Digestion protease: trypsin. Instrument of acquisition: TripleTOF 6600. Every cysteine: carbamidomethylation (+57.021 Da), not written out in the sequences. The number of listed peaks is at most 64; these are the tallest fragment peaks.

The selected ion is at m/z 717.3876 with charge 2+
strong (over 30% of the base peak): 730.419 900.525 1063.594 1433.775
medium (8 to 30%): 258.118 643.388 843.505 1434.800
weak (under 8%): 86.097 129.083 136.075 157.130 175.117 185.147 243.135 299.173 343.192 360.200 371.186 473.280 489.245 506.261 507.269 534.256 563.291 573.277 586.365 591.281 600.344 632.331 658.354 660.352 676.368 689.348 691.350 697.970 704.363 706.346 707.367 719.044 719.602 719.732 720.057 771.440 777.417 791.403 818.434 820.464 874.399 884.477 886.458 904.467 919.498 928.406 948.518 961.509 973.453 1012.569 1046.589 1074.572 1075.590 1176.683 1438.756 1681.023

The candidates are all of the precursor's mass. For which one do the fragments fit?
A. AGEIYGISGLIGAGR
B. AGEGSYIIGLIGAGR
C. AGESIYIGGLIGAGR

Answer A: AGEIYGISGLIGAGR.

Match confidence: confident, 99%
Peak annotations:
imm(L/I) 86.097
imm(Y) 136.075
y1 175.117
int(EI) 243.135
int(IGAG) 299.173
y4 360.200
b4 371.186
y5 473.280
a5 506.261
b5 534.256
b6-H2O 573.277
y6 586.365
b6 591.281
y7 643.388
a7 676.368
b7 704.363
y8 730.419
b8 791.403
y9 843.505
y10 900.525
b10 961.509
a11 1046.589
y11 1063.594
b11 1074.572
y12 1176.683
prec 1433.775